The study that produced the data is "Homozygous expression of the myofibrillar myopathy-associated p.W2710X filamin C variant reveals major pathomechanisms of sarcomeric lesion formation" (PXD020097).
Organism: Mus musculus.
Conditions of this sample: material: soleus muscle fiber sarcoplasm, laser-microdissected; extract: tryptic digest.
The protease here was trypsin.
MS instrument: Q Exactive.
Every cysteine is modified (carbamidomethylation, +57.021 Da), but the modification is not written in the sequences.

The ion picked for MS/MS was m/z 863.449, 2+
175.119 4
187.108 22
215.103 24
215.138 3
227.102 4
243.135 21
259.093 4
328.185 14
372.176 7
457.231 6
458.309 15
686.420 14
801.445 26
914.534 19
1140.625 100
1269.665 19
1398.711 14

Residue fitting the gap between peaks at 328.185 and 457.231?
The gap is 129.046, which matches glutamate (E), residue mass 129.043.

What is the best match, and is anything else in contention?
{"DVLEEPEIDLDVALR": "99%"}

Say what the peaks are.
175.119 y1, 187.108 a2, 215.103 b2, 215.138 int. LE-CO, 227.102 int. EP, 243.135 int. LE, 259.093 int. EE, 328.185 b3, 372.176 int. LEE, 457.231 b4, 458.309 y4, 686.420 y6, 801.445 y7, 914.534 y8, 1140.625 y10, 1269.665 y11, 1398.711 y12

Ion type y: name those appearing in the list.
y1, y4, y6, y7, y8, y10, y11 and y12.